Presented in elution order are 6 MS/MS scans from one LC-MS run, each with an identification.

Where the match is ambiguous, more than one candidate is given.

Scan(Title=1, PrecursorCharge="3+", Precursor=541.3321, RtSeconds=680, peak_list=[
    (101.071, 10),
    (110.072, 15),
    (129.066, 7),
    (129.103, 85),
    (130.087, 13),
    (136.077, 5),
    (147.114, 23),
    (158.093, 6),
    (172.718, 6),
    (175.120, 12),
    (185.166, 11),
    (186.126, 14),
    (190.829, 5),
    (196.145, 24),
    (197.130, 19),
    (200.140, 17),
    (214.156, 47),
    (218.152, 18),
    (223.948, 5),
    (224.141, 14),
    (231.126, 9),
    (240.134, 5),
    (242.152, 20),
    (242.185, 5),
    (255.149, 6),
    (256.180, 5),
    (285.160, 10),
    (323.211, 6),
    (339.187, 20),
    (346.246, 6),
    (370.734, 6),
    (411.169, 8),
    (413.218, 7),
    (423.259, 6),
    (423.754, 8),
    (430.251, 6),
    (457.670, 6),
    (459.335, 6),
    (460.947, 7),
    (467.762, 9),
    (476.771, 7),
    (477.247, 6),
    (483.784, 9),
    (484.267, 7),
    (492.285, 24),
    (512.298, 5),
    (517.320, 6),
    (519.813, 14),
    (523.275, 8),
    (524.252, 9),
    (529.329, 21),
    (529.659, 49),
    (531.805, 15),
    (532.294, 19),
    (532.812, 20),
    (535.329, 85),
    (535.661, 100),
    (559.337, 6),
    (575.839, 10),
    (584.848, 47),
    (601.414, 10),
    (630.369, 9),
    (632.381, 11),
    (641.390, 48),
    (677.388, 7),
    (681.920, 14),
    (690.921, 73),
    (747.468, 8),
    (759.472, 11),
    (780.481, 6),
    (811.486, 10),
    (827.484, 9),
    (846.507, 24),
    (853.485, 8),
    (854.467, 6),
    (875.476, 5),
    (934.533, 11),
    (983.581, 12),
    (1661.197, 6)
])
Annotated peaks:
ion	m/z
y1	147.11
y2	218.15
y3	346.25
y4	459.34
y6	601.41
y8	759.47
y9	846.51
y9²⁺	423.75
y10	983.58
y10²⁺	492.29
y12²⁺	584.85
y13²⁺	641.39
y14²⁺	690.92
y15²⁺	747.47
b2	242.15
y1-H2O	129.10
y1-NH3	130.09
y2-H2O	200.14
y10-NH3²⁺	483.78
y12-H2O²⁺	575.84
y13-H2O²⁺	632.38
y14-H2O²⁺	681.92
b2-H2O	224.14
b3-H2O	323.21
b8-H2O²⁺	423.26
b13-NH3²⁺	630.37
a1	101.07
a2	214.16
p-H2O³⁺	535.33
p-NH3³⁺	535.66
int(GK)	186.13
imm(H)	110.07
Putative peptide: QIVIGKHSGTAALKAK
How sure: 99%
Other possibilities: none

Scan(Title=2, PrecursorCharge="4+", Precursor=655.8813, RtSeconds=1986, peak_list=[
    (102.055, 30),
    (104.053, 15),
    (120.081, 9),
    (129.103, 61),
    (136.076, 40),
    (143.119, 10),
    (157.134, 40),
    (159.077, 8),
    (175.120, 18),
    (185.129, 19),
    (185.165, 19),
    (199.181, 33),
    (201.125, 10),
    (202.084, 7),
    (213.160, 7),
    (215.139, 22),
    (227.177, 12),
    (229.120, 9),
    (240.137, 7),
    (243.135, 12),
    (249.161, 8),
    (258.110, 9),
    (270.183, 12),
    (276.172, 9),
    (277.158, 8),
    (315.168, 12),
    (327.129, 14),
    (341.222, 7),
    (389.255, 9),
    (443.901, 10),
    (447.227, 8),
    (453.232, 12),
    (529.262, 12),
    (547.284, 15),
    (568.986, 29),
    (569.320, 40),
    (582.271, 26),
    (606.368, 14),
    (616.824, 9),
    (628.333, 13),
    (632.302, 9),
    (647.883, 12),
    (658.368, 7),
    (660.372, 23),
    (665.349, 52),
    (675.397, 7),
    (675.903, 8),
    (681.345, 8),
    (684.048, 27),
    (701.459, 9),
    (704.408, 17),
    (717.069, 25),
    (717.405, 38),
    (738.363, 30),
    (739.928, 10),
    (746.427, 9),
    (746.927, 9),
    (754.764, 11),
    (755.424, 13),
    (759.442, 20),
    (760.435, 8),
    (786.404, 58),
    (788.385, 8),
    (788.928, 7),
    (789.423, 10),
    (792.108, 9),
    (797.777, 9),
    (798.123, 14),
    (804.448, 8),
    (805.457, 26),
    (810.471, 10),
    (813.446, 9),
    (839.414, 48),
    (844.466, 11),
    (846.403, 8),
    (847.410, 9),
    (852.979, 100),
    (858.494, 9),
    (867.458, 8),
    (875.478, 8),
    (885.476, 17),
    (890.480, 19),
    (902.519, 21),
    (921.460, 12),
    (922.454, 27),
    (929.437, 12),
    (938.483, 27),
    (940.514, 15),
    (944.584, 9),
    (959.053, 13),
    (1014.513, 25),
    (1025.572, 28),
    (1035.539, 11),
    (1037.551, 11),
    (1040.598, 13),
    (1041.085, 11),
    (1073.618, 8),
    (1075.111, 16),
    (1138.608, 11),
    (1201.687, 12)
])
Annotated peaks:
ion	m/z
y11²⁺	675.40
y12²⁺	739.93
y13²⁺	804.45
y14²⁺	852.98
y14³⁺	568.99
y15²⁺	902.52
y16²⁺	959.05
y17²⁺	1040.60
b2	227.18
b3	341.22
b6	704.41
y1-H2O	129.10
y14-NH3²⁺	844.47
b16-NH3²⁺	938.48
a2	199.18
int(INS)	315.17
imm(E)	102.06
imm(Y)	136.08
y14³⁺+i	569.32
y11²⁺+i	675.90
Putative peptide: LINSLYIVPEELEQHNLKLARK
How sure: 90%
Other possibilities: none

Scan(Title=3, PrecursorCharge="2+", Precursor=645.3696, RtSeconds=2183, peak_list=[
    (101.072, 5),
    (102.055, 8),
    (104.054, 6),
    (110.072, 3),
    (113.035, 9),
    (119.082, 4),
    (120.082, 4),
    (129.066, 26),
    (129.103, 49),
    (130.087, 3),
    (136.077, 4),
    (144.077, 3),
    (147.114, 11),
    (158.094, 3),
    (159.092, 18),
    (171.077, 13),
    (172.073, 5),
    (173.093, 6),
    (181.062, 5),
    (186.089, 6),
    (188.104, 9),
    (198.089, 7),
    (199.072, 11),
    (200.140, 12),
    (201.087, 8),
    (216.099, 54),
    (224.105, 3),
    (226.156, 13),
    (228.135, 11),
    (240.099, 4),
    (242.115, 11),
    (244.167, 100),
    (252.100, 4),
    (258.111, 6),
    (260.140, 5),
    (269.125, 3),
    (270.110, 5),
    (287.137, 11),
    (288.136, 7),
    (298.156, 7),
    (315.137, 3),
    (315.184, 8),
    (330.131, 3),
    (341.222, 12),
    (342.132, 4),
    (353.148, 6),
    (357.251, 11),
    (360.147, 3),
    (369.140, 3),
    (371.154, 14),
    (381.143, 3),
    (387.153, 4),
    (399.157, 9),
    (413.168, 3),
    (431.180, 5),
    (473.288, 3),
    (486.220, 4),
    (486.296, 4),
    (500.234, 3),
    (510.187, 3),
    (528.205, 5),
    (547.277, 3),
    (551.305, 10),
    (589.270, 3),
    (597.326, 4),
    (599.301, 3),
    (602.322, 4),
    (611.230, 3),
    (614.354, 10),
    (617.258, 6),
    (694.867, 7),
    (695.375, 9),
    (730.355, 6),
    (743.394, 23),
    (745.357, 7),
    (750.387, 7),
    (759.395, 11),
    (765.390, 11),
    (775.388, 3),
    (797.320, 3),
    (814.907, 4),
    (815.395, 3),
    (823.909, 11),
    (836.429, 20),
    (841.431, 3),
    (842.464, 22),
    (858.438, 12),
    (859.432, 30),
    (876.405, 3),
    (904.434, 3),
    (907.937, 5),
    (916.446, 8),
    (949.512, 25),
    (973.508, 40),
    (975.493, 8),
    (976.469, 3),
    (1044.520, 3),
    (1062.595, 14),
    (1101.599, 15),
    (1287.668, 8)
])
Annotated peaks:
ion	m/z
y5	473.29
y6	602.32
y7	765.39
y8	836.43
y9	949.51
y10	1062.60
b2	228.14
b3	341.22
y1-NH3	158.09
a2	200.14
imm(E)	102.06
imm(Y)	136.08
Putative peptide: NLLLAYEAGLGR
How sure: 90%
Other possibilities: none
Likely also present: TNAEETWKMVEQELPK (3+, m/z 644.99): y1 147.11, b2 216.10, y2 244.17, b3 287.14, y3 357.25, y4 486.30, y5 614.35, y6 743.39, y7 842.46, y8 973.51, y9 1101.60

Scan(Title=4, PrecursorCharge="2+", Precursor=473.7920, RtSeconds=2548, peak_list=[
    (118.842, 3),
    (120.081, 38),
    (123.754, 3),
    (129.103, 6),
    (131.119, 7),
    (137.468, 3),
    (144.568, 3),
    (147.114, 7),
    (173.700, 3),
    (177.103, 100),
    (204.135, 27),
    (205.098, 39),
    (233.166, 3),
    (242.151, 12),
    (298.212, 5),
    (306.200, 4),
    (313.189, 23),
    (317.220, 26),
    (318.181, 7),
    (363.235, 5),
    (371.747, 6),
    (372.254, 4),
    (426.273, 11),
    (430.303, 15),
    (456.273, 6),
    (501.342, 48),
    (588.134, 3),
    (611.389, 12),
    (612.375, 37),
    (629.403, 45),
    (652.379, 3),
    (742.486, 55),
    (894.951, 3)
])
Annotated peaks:
ion	m/z
y1	147.11
y2	204.14
y3	317.22
y4	430.30
y5	501.34
y6	629.40
y7	742.49
y7²⁺	371.75
b2	205.10
b3	318.18
y1-H2O	129.10
y6-NH3	612.38
y7-NH3²⁺	363.24
a2	177.10
int(LQ)	242.15
int(ALL)	298.21
int(LQA)	313.19
int(LQAL)	426.27
imm(F)	120.08
Putative peptide: GFLQALLGK
How sure: 99%
Other possibilities: none

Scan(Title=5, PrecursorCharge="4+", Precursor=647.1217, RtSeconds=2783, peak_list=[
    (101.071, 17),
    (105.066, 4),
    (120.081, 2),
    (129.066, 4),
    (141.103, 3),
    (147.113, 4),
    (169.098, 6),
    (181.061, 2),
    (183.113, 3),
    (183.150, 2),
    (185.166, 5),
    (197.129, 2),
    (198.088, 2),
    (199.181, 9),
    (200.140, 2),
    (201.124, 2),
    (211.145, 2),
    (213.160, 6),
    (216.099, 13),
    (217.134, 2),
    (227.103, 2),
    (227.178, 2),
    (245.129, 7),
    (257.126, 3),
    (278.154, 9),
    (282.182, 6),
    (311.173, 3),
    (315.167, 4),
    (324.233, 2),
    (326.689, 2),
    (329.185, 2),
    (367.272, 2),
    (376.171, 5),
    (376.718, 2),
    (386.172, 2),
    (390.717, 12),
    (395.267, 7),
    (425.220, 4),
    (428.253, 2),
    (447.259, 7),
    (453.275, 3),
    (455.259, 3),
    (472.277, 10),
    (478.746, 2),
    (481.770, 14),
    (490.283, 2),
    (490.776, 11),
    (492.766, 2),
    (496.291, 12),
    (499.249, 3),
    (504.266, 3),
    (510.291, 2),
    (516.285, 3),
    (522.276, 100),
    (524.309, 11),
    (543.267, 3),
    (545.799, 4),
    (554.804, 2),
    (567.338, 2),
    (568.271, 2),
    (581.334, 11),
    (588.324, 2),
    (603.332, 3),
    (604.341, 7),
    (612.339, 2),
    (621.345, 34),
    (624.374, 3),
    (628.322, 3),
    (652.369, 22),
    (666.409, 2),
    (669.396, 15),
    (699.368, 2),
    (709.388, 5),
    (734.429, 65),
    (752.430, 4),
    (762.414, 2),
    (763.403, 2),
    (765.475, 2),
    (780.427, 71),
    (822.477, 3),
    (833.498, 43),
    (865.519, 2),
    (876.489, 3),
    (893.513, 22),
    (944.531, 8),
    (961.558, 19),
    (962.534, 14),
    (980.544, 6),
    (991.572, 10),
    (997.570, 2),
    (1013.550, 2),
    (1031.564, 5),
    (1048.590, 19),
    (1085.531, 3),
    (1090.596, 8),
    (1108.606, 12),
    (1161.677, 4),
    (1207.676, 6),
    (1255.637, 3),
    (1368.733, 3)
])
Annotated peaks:
ion	m/z
y4	496.29
y5	567.34
y6	666.41
y7	765.48
y9	991.57
y11	1161.68
y11²⁺	581.33
b2	227.18
b3	324.23
b4	453.28
y8-H2O	876.49
y18-NH3²⁺	980.54
a2	199.18
imm(F)	120.08
Putative peptide: LIPERIPTFDELGLPEVVAHLAR
How sure: 85%
Other possibilities: none
Likely also present: APILEGAQIAQVIVPFM(ox)K (3+, m/z 647.70): y1 147.11, b2 169.10, b3 282.18, b4 395.27, b5 524.31, b7 652.37, b8 780.43, b9 893.51, y9 1048.59

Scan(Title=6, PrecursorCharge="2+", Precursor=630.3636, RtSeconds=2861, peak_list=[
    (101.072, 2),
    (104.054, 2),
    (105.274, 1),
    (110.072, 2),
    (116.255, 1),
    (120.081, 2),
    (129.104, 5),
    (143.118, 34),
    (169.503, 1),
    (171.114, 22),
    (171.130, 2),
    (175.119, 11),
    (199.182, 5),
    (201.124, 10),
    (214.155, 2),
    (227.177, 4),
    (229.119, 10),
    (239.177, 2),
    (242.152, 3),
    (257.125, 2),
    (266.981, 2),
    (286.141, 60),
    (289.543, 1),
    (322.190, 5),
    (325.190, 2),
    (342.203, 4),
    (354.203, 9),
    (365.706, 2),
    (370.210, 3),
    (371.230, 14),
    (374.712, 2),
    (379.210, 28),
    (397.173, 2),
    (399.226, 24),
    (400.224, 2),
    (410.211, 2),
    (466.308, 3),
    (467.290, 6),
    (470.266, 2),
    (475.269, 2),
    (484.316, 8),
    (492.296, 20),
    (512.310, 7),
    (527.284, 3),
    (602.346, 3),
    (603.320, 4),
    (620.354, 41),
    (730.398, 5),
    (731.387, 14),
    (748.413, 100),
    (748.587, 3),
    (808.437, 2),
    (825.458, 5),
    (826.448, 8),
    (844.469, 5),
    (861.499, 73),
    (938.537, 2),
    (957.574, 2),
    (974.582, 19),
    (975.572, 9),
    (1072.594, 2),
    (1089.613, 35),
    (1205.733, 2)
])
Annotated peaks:
ion	m/z
y1	175.12
y2	322.19
y3	379.21
y4	492.30
y5	620.35
y6	748.41
y6²⁺	374.71
y7	861.50
y8	974.58
y9	1089.61
b2	171.11
b3	286.14
b4	399.23
b5	512.31
b9	938.54
y4-NH3	475.27
y6-NH3	731.39
y7-NH3	844.47
a2	143.12
a4	371.23
a5	484.32
int(LL-CO)	199.18
int(LD-CO)	201.12
int(LQ-CO)	214.16
int(LL)	227.18
int(LD)	229.12
int(LQ)	242.15
int(QQ)	257.13
int(LDL)	342.20
int(LQQ)	370.21
int(DLLQ)	470.27
imm(Q)	101.07
imm(F)	120.08
Putative peptide: GLDLLQQLGFR
How sure: 99%
Other possibilities: none

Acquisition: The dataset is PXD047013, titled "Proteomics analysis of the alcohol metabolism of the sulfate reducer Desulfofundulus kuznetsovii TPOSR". Sample: Desulfofundulus sp. TPOSR. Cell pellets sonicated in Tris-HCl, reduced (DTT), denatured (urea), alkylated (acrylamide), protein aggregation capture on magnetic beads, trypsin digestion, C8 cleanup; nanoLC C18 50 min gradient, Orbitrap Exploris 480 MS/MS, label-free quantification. Sample details: strain: TPOSR (DSM 110707); genome: GCF_011393055.1; material: cells; treatment: lactate (20 mM) as electron donor; time: mid-exponential phase. Protein cleavage by trypsin. Fragmentation was carried out by HCD, with Orbitrap Exploris 480 as the instrument.